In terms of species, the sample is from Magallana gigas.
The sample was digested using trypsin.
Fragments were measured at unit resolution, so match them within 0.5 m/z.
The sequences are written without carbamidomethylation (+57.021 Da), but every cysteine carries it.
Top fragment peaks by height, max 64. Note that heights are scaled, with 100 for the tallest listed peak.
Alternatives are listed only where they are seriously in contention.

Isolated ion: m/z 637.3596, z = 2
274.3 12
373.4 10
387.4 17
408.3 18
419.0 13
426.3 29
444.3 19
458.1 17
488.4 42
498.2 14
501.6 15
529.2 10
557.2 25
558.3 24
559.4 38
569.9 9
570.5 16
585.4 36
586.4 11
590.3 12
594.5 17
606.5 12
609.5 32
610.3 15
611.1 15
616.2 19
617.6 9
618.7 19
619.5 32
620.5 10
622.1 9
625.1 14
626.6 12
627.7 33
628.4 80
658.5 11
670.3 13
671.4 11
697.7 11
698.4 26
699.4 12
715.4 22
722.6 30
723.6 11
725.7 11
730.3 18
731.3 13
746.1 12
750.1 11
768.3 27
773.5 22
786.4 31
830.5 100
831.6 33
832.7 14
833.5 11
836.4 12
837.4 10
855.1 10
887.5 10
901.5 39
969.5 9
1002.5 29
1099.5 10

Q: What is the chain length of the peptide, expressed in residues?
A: The peptide has 13 residues.

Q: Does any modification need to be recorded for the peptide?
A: The answer is no.

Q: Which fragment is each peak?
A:
y2 +VR	274.3
y4 +TI	488.4
y5 +A	559.4
y6 +V	658.5
y7 +D	773.5
y8 +G	830.5
y9 +A	901.5
y10 +T	1002.5
b5	444.3
b7 +GD	616.2
b8 +V	715.4
b9 +A	786.4
b10 +T	887.5
b5-H2O	426.3
b9-H2O	768.3
y3 or y7^2	387.4
precursor-H2O^2	628.4
y8 M+1	831.6

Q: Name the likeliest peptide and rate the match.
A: GTITAGDVATIVR
Confidence in the match: 99%
Lower-ranked matches: none

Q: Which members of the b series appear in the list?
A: b5, b7, b8, b9 and b10.

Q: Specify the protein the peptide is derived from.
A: Transmembrane channel-like protein 7 (CGI_10013960, K1Q7L4), residues 993 to 1005 (not unique: other genes encoding it, 3).